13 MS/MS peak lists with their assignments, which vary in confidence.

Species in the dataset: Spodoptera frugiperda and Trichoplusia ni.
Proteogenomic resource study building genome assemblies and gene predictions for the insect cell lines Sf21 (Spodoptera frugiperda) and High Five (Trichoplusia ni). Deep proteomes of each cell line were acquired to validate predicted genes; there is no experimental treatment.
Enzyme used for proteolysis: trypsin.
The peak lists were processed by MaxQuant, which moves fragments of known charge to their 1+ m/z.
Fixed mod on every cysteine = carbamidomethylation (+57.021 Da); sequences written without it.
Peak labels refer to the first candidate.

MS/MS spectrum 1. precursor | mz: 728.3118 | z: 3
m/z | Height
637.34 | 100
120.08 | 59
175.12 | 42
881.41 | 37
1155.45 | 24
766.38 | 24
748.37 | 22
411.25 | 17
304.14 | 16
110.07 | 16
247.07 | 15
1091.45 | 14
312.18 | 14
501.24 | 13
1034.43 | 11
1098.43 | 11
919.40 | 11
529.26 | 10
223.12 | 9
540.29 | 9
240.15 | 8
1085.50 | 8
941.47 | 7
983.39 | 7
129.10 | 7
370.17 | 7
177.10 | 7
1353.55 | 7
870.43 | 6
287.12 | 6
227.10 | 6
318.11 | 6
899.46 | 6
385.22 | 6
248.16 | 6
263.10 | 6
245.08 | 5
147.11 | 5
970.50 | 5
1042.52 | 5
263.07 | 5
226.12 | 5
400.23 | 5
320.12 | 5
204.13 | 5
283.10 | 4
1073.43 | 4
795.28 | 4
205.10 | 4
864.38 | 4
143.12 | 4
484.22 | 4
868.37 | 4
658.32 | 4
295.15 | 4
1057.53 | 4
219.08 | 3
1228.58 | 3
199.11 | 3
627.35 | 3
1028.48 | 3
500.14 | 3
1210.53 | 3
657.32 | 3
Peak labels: y(1)+ = 175.12 | y(2)+ = 312.18 | y(3)+ = 411.25 | y(4)+ = 540.29 | y(5)+ = 637.34 | y(6)+ = 766.38 | y(7)+ = 881.41 | y(8)+ = 1028.48 | y(9)+ = 1085.50 | b(2)+ = 304.14 | b(4)+ = 529.26 | b(8)+ = 868.37 | b(10)+ = 1098.43 | b(11)+ = 1155.45 | y(2)-NH3+ = 295.15 | y(6)-H2O+ = 748.37 | y(7)-NH3+ = 864.38 | b(2)-CH4SO+ = 240.15 | b(2)-NH3+ = 287.12 | b(9)-CH4SO+ = 919.40 | b(10)-CH4SO+ = 1034.43 | b(11)-CH4SO+ = 1091.45 | b(13)-CH4SO+ = 1353.55 | internal-GF-CO = 177.10 | internal-EP-CO = 199.11 | internal-GF = 205.10 | internal-PQ = 226.12 | internal-EP = 227.10 | internal-DE = 245.08 | internal-FD = 263.10 | internal-QN[-17.0265]G = 283.10 | internal-DGF = 320.12 | imm(H) = 110.07 | imm(F) = 120.08
Possible identities: {"M[+15.9949]RPQQN[-17.0265]GGDDGFDEPEVHR": "likely, 65%", "M[+15.9949]RPQQ[-17.0265]NGGDDGFDEPEVHR": "long shot, 5%", "something unlisted": "long shot, 30%"}
Localization is not certain.

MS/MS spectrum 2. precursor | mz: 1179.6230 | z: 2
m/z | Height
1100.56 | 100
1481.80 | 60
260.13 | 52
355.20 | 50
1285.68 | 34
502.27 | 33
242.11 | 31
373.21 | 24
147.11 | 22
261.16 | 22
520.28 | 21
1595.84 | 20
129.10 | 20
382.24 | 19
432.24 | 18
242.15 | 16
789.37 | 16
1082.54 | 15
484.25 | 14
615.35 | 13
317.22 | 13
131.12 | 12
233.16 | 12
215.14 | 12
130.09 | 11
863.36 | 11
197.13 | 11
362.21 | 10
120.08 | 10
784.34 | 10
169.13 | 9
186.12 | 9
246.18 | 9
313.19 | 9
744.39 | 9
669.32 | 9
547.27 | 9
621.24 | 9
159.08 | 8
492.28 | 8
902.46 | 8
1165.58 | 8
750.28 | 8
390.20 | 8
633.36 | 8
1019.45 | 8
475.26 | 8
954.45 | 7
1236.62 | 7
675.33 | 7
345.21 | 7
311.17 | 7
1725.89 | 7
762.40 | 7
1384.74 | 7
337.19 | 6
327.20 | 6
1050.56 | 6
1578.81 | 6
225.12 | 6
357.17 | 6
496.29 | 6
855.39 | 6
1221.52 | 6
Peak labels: y(1)+ = 147.11 | y(2)+ = 246.18 | y(3)+ = 317.22 | y(4)+ = 432.24 | y(5)+ = 547.27 | y(6)+ = 675.33 | y(7)+ = 789.37 | y(8)+ = 902.46 | y(10)+ = 1100.56 | y(12)+ = 1285.68 | y(13)+ = 1384.74 | y(14)+ = 1481.80 | y(15)+ = 1595.84 | b(2)+ = 159.08 | b(3)+ = 260.13 | b(4)+ = 373.21 | b(5)+ = 520.28 | b(6)+ = 633.36 | b(7)+ = 762.40 | y(1)-H2O+ = 129.10 | y(1)-NH3+ = 130.09 | y(10)-H2O+ = 1082.54 | y(15)-NH3+ = 1578.81 | b(3)-H2O+ = 242.11 | b(4)-H2O+ = 355.20 | b(5)-H2O+ = 502.27 | b(6)-H2O+ = 615.35 | b(7)-H2O+ = 744.39 | a(4)+ = 345.21 | a(5)+ = 492.28 | internal-PV-CO = 169.13 | internal-GK = 186.12 | internal-PV = 197.13 | internal-TL = 215.14 | internal-LF-CO = 233.16 | internal-LF = 261.16 | internal-NPV = 311.17 | internal-KPT = 327.20 | internal-LEN = 357.17 | internal-TLF = 362.21 | internal-PVGK = 382.24 | internal-FLE = 390.20 | internal-PTLNQD = 669.32 | imm(F) = 120.08
Possible identities: {"SATLFLENPVGKPTLNQDDAVK isolated at M+1": "near certain, 99%"}
Mods: none; Calculated monoisotopic mass: 2356.2274 Da; Source protein: Isoleucine--tRNA ligase, cytoplasmic (LOC118274277, A0A2H1W1Y2); Taxon: Spodoptera frugiperda

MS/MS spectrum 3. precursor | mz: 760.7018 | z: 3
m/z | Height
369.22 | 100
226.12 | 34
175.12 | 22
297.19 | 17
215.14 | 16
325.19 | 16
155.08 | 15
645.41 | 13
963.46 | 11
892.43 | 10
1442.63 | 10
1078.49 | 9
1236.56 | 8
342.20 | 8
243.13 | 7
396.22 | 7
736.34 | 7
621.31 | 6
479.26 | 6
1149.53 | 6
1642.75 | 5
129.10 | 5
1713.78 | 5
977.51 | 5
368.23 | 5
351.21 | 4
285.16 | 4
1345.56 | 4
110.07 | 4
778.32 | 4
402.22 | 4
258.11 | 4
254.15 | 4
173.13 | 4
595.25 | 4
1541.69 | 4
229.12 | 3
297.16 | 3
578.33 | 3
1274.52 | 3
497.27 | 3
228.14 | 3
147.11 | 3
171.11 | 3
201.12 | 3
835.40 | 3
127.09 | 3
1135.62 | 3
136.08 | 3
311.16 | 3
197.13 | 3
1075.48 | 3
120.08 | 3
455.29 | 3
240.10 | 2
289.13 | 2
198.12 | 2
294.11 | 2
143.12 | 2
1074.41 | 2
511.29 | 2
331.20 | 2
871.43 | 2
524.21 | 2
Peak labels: y(1)+ = 175.12 | y(3)+ = 369.22 | y(5)+ = 621.31 | y(5)++ = 311.16 | y(6)+ = 736.34 | y(8)+ = 892.43 | y(13)+ = 1442.63 | y(14)+ = 1541.69 | y(15)+ = 1642.75 | y(16)+ = 1713.78 | b(2)+ = 243.13 | y(3)-H2O+ = 351.21 | y(21)-NH3++ = 1075.48 | a(2)+ = 215.14 | internal-PG-CO = 127.09 | internal-AV-CO = 143.12 | internal-PG = 155.08 | internal-AV = 171.11 | internal-TV-CO = 173.13 | internal-TV = 201.12 | internal-PGA = 226.12 | internal-GAV = 228.14 | internal-PGAV = 325.19 | internal-PGAVA = 396.22 | internal-PGAVAT = 497.27 | imm(H) = 110.07
Possible identities: {"LEPGAVATVW[+3.9949]SADSGVDHDPPR": "very likely, 85%", "something unlisted": "long shot, 15%"}
Mods: oxidation to kynurenine on W10; Calculated monoisotopic mass: 2279.0818 Da; Source protein: Lamin-C-like (LOC113501742, A0A7E5WDM1); Taxon: Trichoplusia ni

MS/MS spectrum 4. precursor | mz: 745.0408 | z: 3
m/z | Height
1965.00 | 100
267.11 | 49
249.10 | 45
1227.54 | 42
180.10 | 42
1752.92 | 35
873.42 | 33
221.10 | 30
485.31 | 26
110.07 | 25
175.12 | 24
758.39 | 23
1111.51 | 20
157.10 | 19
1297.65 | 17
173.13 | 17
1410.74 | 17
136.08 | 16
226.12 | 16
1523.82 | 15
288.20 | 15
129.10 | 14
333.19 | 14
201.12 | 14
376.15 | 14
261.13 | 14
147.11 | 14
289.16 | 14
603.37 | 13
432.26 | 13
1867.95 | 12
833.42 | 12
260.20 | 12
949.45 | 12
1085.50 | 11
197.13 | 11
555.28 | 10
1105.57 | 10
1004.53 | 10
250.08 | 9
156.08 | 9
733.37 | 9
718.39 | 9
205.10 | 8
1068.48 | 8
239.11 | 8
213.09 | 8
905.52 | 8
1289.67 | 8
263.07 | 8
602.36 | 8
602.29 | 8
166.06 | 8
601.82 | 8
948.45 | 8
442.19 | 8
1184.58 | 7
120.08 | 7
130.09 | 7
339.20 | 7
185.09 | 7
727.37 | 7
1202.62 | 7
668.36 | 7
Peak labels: y(1)+ = 175.12 | y(2)+ = 289.16 | y(5)+ = 602.29 | y(6)+ = 758.39 | y(7)+ = 873.42 | y(9)+ = 1085.50 | y(10)+ = 1184.58 | y(11)+ = 1297.65 | y(12)+ = 1410.74 | y(13)+ = 1523.82 | y(15)+ = 1752.92 | y(16)+ = 1867.95 | y(17)+ = 1965.00 | b(2)+ = 267.11 | y(9)-NH3+ = 1068.48 | b(2)-H2O+ = 249.10 | a(2)+ = 239.11 | internal-PS-CO = 157.10 | internal-PS = 185.09 | internal-VP = 197.13 | internal-PD = 213.09 | internal-PDTQ = 442.19 | internal-PDTQL = 555.28 | internal-PDTQLI = 668.36 | imm(H) = 110.07
Possible identities: {"EHPDTQLILVPDDRPSENR isolated at M+2": "near certain, 99%"}
Mods: none; Calculated monoisotopic mass: 2230.0978 Da

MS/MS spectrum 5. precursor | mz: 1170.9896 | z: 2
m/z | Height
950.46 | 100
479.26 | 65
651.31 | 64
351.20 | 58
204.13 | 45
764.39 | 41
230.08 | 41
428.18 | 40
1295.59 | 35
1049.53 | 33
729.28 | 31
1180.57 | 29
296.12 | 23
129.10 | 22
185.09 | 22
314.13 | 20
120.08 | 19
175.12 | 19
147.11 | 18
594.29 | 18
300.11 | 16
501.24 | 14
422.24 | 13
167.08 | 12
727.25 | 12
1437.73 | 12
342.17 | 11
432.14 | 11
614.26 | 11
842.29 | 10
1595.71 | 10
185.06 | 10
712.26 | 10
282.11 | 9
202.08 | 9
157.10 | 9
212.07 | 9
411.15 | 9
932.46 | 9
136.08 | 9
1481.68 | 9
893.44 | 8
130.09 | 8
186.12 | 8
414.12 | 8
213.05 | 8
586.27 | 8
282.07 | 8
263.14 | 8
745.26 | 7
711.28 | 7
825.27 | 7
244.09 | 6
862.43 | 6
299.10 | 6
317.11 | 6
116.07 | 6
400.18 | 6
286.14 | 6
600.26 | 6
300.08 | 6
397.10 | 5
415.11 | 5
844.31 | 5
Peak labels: y(1)+ = 147.11 | y(2)+ = 204.13 | y(3)+ = 351.20 | y(4)+ = 422.24 | y(5)+ = 479.26 | y(6)+ = 594.29 | y(7)+ = 651.31 | y(8)+ = 764.39 | y(9)+ = 893.44 | y(10)+ = 950.46 | y(11)+ = 1049.53 | y(12)+ = 1180.57 | y(13)+ = 1295.59 | y(14)+ = 1481.68 | y(15)+ = 1595.71 | b(2)+ = 230.08 | b(3)+ = 317.11 | b(4)+ = 432.14 | b(7)+ = 745.26 | y(1)-H2O+ = 129.10 | y(1)-NH3+ = 130.09 | y(2)-H2O+ = 186.12 | y(10)-H2O+ = 932.46 | b(2)-H2O+ = 212.07 | b(2)-NH3+ = 213.05 | b(3)-H2O+ = 299.10 | b(3)-NH3+ = 300.08 | b(4)-H2O+ = 414.12 | b(4)-NH3+ = 415.11 | b(7)-H2O+ = 727.25 | a(2)+ = 202.08 | internal-VG = 157.10 | internal-PS-H2O = 167.08 | internal-PS = 185.09 | internal-EN = 244.09 | internal-VGE = 286.14 | internal-PSE-H2O = 296.12 | internal-PSE = 314.13 | internal-PSEN = 428.18 | internal-PSENW = 614.26 | internal-PSENWD = 729.28 | imm(F) = 120.08
Possible identities: {"DNSDPSENWDMVGELGDGAFGK isolated at M+1": "near certain, 99%"}
Mods: none; Calculated monoisotopic mass: 2338.9648 Da; Source protein: Serine/threonine-protein kinase 10 isoform X1 (LOC118278555, A0A9R0F5H2); Taxon: Spodoptera frugiperda

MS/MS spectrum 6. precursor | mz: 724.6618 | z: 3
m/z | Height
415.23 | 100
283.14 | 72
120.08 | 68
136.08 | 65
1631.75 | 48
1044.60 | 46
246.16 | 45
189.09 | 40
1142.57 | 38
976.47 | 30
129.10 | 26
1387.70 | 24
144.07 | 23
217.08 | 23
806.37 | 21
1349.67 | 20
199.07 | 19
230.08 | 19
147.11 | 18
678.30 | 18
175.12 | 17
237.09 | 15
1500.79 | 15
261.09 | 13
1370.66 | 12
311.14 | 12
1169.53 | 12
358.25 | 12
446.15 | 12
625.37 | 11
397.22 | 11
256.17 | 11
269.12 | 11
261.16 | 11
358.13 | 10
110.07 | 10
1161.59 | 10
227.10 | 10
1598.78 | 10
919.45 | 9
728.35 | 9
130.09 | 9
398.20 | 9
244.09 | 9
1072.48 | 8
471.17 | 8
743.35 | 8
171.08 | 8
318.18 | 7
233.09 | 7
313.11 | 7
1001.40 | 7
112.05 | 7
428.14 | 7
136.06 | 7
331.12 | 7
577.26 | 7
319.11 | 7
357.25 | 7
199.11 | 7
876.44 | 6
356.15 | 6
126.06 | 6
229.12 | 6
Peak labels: y(1)+ = 147.11 | y(2)+ = 261.16 | y(3)+ = 318.18 | y(4)+ = 415.23 | y(6)+ = 625.37 | y(10)+ = 1142.57 | y(12)+ = 1370.66 | y(13)++ = 743.35 | y(14)+ = 1598.78 | b(2)+ = 217.08 | b(3)+ = 331.12 | b(4)+ = 446.15 | y(1)-H2O+ = 129.10 | y(1)-NH3+ = 130.09 | y(4)-H2O+ = 397.22 | y(4)-NH3+ = 398.20 | y(10)-H3PO4+ = 1044.60 | y(13)-H3PO4+ = 1387.70 | y(14)-H3PO4+ = 1500.79 | b(2)-H2O+ = 199.07 | b(3)-H2O+ = 313.11 | b(4)-H2O+ = 428.14 | a(2)+ = 189.09 | internal-PGN = 269.12 | internal-NDQ = 358.13 | internal-PPRS[+79.9663]PL = 728.35
Possible identities: {"DTNDQIDNNPPRS[+79.9663]PLPGNK": "near certain, 98%"}
Mods: phosphorylation on S13; Calculated monoisotopic mass: 2170.9644 Da; Source protein: SFRICE_026679 (SFRICE_026679, A0A2H1WRC6); Taxon: Spodoptera frugiperda

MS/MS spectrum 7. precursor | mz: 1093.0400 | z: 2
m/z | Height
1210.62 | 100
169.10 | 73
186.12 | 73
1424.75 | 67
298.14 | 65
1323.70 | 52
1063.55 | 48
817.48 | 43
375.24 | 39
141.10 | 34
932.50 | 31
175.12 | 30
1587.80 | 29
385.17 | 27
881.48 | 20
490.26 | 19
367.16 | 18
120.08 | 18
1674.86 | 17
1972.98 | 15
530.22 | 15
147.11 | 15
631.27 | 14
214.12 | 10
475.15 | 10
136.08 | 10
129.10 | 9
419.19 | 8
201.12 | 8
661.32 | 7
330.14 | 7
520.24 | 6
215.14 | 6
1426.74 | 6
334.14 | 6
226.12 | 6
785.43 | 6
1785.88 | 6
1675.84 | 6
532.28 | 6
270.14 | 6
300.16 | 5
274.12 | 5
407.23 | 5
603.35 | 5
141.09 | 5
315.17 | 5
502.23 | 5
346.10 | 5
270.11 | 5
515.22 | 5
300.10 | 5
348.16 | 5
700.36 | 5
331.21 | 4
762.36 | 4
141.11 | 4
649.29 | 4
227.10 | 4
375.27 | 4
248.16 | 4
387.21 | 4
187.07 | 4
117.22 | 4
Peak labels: y(1)+ = 175.12 | y(3)+ = 375.24 | y(4)+ = 490.26 | y(5)+ = 603.35 | y(7)+ = 817.48 | y(8)+ = 932.50 | y(9)+ = 1063.55 | y(9)++ = 532.28 | y(10)+ = 1210.62 | y(11)+ = 1323.70 | y(12)+ = 1424.75 | y(13)+ = 1587.80 | y(14)+ = 1674.86 | b(2)+ = 214.12 | y(15)-H2O+ = 1785.88 | a(2)+ = 186.12 | internal-PA-CO = 141.10 | internal-PA = 169.10 | internal-TV = 201.12 | internal-TL = 215.14 | internal-PAE = 298.14 | internal-PAES = 385.17 | imm(F) = 120.08 | imm(Y) = 136.08
Possible identities: {"NVPAESYTLFMDTLLDTVR": "very likely, 90%"}
Mods: none; Calculated monoisotopic mass: 2184.0773 Da

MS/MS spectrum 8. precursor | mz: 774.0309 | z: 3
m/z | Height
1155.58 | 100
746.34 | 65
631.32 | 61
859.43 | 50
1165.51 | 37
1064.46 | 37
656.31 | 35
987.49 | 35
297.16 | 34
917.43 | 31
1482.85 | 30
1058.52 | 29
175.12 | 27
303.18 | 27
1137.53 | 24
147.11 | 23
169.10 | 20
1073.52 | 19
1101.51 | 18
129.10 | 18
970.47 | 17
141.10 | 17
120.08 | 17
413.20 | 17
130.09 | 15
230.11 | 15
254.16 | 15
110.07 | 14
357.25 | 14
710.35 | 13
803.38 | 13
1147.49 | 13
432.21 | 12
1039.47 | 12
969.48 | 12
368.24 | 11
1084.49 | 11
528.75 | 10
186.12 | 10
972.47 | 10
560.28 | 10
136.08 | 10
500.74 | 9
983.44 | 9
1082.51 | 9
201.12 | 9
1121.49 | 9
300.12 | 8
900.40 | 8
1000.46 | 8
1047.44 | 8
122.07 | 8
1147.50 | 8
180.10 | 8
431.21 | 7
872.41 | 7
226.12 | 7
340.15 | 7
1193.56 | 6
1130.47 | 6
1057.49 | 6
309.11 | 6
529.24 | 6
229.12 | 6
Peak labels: y(1)+ = 175.12 | y(2)+ = 303.18 | y(4)+ = 560.28 | y(5)+ = 631.32 | y(6)+ = 746.34 | y(7)+ = 859.43 | y(8)+ = 987.49 | y(9)+ = 1058.52 | y(10)+ = 1155.58 | b(2)+ = 254.16 | b(5)+ = 656.31 | b(6)+ = 803.38 | b(7)+ = 917.43 | b(8)+ = 1064.46 | b(9)+ = 1165.51 | y(8)-H2O+ = 969.48 | y(8)-NH3+ = 970.47 | b(7)-NH3+ = 900.40 | b(8)-NH3+ = 1047.44 | b(9)-CH4SO+ = 1101.51 | b(9)-H2O+ = 1147.50 | b(17)-H2O++ = 1000.46 | internal-PA-CO = 141.10 | internal-PA = 169.10 | internal-LD-CO = 201.12 | internal-LD = 229.12 | internal-PAQ = 297.16 | imm(F) = 120.08
Possible identities: {"RPPW[+3.9949]DFNM[+15.9949]TPAQLDAQEQR": "very likely, 85%", "something unlisted": "long shot, 15%"}
Mods: oxidation to kynurenine on W4 and oxidation on M8; Calculated monoisotopic mass: 2319.0702 Da; Source protein: Guanine nucleotide-binding protein-like 1 (LOC118281227, A0A9R0F285); Taxon: Spodoptera frugiperda

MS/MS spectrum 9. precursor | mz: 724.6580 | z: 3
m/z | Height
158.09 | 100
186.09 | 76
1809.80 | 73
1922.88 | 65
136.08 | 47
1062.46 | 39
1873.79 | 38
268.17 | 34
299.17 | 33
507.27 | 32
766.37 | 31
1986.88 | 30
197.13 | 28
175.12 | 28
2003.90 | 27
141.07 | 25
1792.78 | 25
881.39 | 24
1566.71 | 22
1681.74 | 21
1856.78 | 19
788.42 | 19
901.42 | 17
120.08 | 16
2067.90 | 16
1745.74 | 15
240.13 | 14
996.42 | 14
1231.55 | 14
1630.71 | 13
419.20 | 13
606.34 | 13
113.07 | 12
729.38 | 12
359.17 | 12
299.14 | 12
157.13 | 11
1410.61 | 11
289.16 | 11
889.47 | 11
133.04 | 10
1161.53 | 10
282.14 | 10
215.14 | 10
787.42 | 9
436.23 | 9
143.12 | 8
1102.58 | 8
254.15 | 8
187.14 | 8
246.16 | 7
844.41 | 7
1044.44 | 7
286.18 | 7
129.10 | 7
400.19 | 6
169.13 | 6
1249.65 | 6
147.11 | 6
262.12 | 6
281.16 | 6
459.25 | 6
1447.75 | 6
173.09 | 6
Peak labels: y(1)+ = 175.12 | y(2)+ = 246.16 | y(13)+ = 1630.71 | y(14)+ = 1745.74 | y(15)+ = 1873.79 | y(16)+ = 1986.88 | b(2)+ = 186.09 | b(3)+ = 299.17 | y(15)-NH3+ = 1856.78 | b(3)-H2O+ = 281.16 | b(3)-NH3+ = 282.14 | a(2)+ = 158.09 | internal-QDR = 400.19 | imm(F) = 120.08 | imm(C(cam)) = 133.04
Possible identities: {"NAIQDRPLSFDDCVAWAR, carrying a calcium ion in place of two protons (+37.947 Da) at an undetermined site": "toss-up, 40%", "something unlisted": "toss-up, 60%"}

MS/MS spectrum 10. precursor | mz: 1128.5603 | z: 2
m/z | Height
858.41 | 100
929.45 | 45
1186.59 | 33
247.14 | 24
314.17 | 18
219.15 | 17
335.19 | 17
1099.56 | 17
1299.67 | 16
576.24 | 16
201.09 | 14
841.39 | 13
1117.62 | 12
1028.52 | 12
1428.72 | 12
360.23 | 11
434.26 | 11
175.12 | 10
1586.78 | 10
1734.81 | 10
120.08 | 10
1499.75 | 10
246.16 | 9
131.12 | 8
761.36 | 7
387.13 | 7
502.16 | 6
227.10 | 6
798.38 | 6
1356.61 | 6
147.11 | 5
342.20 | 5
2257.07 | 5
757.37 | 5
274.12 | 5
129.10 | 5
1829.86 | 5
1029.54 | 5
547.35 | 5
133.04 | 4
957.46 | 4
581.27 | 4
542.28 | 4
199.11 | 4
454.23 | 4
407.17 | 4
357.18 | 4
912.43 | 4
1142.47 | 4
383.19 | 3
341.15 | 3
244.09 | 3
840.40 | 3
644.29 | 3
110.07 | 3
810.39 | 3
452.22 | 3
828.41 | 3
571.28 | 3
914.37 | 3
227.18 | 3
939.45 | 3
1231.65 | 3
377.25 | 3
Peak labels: y(1)+ = 175.12 | y(2)+ = 246.16 | y(6)+ = 761.36 | y(7)+ = 858.41 | y(8)+ = 929.45 | y(9)+ = 1028.52 | y(10)+ = 1099.56 | y(11)+ = 1186.59 | y(12)+ = 1299.67 | y(13)+ = 1428.72 | y(14)+ = 1499.75 | y(15)+ = 1586.78 | y(17)+ = 1829.86 | b(2)+ = 201.09 | b(3)+ = 314.17 | b(5)+ = 542.28 | b(7)+ = 757.37 | b(8)+ = 828.41 | b(9)+ = 957.46 | y(4)-NH3+ = 576.24 | y(7)-H2O+ = 840.40 | y(7)-NH3+ = 841.39 | b(8)-H2O+ = 810.39 | b(9)-H2O+ = 939.45 | internal-LL = 227.18 | internal-DQ = 244.09 | internal-LLD = 342.20 | internal-LDQ = 357.18
Possible identities: {"AELLDQSAELSAVAPPAW[+31.9898]EAR": "very likely, 85%", "something unlisted": "long shot, 15%"}
Mods: dioxidation on W18; Calculated monoisotopic mass: 2255.1070 Da

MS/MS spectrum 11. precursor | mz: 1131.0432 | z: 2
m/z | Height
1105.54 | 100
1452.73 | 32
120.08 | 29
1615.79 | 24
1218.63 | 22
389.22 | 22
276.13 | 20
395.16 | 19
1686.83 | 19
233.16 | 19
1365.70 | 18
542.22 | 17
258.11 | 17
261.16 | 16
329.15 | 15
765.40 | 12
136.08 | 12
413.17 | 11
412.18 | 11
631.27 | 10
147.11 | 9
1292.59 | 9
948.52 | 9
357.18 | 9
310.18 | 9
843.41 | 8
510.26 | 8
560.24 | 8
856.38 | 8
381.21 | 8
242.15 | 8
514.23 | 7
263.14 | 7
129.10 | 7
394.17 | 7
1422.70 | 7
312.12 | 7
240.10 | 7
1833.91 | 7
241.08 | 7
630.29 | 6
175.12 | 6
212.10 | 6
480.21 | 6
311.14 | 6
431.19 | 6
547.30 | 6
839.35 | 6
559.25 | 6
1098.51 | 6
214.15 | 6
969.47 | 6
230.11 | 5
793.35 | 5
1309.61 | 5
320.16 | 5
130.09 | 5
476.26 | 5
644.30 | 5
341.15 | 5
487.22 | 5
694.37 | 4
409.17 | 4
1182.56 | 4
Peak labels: y(1)+ = 147.11 | y(2)+ = 310.18 | y(3)+ = 381.21 | y(4)+ = 510.26 | y(6)+ = 856.38 | y(7)+ = 969.47 | y(8)+ = 1098.51 | b(2)+ = 261.16 | b(3)+ = 389.22 | y(1)-H2O+ = 129.10 | y(1)-NH3+ = 130.09 | y(6)-NH3+ = 839.35 | y(10)-CH4SO+ = 1309.61 | y(11)-CH4SO+ = 1422.70 | a(2)+ = 233.16 | internal-QEA-H2O = 311.14 | internal-QEA = 329.15 | internal-QLD = 357.18 | imm(F) = 120.08 | imm(Y) = 136.08
Possible identities: {"LFQLDSAIQM[+15.9949]ELW[+31.9898]QEAYK": "very likely, 85%", "something unlisted": "long shot, 15%"}
Mods: oxidation on M10 and dioxidation on W13; Calculated monoisotopic mass: 2260.0722 Da

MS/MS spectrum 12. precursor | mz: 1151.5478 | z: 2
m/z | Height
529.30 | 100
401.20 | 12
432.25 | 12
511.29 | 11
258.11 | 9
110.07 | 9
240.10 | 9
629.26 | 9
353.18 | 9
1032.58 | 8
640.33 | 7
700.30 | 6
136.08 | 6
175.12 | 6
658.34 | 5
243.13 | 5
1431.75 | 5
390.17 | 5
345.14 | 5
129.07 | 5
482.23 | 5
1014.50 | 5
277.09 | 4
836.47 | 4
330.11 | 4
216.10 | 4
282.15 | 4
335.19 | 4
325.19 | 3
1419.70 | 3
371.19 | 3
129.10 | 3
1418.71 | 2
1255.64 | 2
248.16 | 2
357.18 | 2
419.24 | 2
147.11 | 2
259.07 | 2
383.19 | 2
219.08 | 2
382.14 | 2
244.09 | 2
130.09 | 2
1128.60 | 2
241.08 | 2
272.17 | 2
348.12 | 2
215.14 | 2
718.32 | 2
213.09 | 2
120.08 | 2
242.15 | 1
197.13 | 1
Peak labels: y(1)+ = 147.11 | y(2)+ = 248.16 | y(3)+ = 335.19 | y(4)+ = 432.25 | y(5)+ = 529.30 | y(6)+ = 658.34 | y(9)+ = 1014.50 | y(11)+ = 1255.64 | y(12)+ = 1418.71 | b(2)+ = 258.11 | b(3)+ = 371.19 | y(1)-H2O+ = 129.10 | y(1)-NH3+ = 130.09 | y(5)-H2O+ = 511.29 | y(6)-H2O+ = 640.33 | b(2)-H2O+ = 240.10 | b(2)-NH3+ = 241.08 | b(3)-H2O+ = 353.18 | b(4)-H2O+ = 482.23 | b(5)-H2O+ = 629.26 | b(6)-H2O+ = 700.30 | internal-LE-CO = 215.14 | internal-NE-CO = 216.10 | internal-M[+15.9949]A = 219.08 | internal-QL = 242.15 | internal-LE = 243.13 | internal-NE = 244.09 | internal-EM[+15.9949]-H2O = 259.07 | internal-EM[+15.9949] = 277.09 | internal-PPS = 282.15 | internal-EM[+15.9949]A-H2O = 330.11 | internal-EM[+15.9949]A = 348.12 | internal-LNE = 357.18 | internal-M[+15.9949]AY = 382.14 | internal-PPST = 383.19 | internal-LEM[+15.9949] = 390.17 | imm(Y) = 136.08 | y(12)+ isotope = 1419.70
Possible identities: {"EQLEM[+15.9949]AYYQLNEIEPPSTK isolated at M+3": "near certain, 99%"}
Mods: oxidation on M5; Calculated monoisotopic mass: 2298.0726 Da; Source protein: Probable ATP-dependent RNA helicase spindle-E (LOC118275626, A0A9R0DEC3); Taxon: Spodoptera frugiperda

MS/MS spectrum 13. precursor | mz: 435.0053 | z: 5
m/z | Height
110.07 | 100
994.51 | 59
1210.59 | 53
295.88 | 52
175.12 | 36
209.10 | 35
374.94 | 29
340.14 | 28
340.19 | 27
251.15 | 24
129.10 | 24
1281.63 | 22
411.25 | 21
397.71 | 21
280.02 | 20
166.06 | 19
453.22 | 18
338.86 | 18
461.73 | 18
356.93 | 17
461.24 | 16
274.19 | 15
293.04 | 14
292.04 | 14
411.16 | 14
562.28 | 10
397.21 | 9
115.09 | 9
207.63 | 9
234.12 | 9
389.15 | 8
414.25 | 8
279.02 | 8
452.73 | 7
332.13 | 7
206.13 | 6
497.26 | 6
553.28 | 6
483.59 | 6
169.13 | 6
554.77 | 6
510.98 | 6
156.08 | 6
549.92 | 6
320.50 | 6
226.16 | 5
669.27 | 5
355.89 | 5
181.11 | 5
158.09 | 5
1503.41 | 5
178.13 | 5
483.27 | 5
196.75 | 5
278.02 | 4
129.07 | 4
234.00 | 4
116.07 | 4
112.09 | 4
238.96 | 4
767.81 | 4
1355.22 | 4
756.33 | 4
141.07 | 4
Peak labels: y(1)+ = 175.12 | y(2)+ = 274.19 | y(3)+ = 411.25 | y(3)++ = 206.13 | y(8)+ = 994.51 | y(9)++ = 562.28 | y(10)+ = 1210.59 | y(11)+ = 1281.63 | b(2)+ = 251.15 | y(1)-NH3+ = 158.09 | y(9)-H2O++ = 553.28 | internal-SAHD = 411.16 | imm(H) = 110.07 | imm(R-NH3) = 112.09
Possible identities: {"LHNSAHDN[+0.9840]ASESRPQDHVR": "likely, 75%", "LHN[+0.9840]SAHDNASESRPQDHVR": "long shot, 15%"}